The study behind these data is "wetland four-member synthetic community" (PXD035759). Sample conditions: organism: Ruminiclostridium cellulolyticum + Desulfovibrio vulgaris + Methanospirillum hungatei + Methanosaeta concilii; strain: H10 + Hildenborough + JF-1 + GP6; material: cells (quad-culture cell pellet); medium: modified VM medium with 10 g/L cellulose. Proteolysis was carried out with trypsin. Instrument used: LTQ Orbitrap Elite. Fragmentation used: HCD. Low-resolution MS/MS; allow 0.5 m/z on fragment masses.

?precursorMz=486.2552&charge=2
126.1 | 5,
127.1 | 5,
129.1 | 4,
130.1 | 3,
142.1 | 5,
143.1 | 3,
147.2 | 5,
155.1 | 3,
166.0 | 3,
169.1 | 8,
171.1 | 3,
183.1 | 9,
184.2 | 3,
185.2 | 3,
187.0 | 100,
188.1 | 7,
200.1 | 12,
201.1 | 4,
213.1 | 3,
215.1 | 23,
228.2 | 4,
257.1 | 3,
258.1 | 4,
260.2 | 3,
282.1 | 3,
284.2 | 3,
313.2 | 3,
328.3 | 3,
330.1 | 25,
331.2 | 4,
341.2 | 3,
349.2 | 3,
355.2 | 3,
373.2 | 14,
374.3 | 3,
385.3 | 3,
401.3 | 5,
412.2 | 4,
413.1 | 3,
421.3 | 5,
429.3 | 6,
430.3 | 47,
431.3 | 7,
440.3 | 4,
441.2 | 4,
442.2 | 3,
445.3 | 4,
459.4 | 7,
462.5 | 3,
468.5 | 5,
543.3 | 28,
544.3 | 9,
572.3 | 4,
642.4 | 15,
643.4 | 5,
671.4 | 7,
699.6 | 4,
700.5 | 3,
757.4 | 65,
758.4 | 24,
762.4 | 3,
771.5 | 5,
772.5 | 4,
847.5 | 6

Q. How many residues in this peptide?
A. Residues: 9.

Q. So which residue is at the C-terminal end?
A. Lysine, symbol K.

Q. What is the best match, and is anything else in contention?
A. DVDVLGPEK
How sure: 99%

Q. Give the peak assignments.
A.
- y1, 147.2
- y3, 373.2
- y4, 430.3
- y5, 543.3
- y6, 642.4
- y7, 757.4
- b2, 215.1
- b3, 330.1
- b4, 429.3
- y1-18, 129.1
- y2-18, 258.1
- y3-18, 355.2
- a2, 187.0
- y3 13C, 374.3
- y4 13C, 431.3
- y5 13C, 544.3
- y6 13C, 643.4
- y7 13C, 758.4

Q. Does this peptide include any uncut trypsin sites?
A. Zero.

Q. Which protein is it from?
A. Heat shock protein DnaJ domain protein (Ccel_0397, B8I5W5, Ruminiclostridium cellulolyticum), residues 272 to 280.

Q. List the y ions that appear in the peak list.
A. y1, y3, y4, y5, y6 and y7.